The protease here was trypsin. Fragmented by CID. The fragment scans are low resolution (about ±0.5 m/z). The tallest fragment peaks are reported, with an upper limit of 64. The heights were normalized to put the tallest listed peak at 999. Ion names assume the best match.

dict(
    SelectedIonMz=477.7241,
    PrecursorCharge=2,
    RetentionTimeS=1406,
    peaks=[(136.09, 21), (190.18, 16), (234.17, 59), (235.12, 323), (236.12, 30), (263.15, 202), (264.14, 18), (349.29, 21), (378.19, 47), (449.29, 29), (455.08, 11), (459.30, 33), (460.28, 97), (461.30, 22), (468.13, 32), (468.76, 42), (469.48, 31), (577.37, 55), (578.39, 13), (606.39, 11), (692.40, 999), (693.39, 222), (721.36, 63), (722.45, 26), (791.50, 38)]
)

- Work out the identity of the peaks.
  234.17 -> y2 +SK, 349.29 -> y3 +D, 577.37 -> y5 +VE, 692.40 -> y6 +D, 791.50 -> y7 +V, 263.15 -> b2 +YV, 378.19 -> b3 +D, 606.39 -> b5 +VE, 721.36 -> b6 +D, 460.28 -> y4-H2O, 459.30 -> b4-H2O, 235.12 -> a2, 449.29 -> a4, 468.76 -> prec-H2O(2+), 693.39 -> y6 isotope, 722.45 -> b6 isotope

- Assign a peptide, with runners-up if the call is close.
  {"YVDVEDSK": 0.99}

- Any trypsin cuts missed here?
  No, none.

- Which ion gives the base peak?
  m/z 692.40: y6, the last 6 residues (DVEDSK), charge 1+.

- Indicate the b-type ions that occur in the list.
  b2, b3, b5 and b6.

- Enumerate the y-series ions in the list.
  y2, y3, y5, y6 and y7.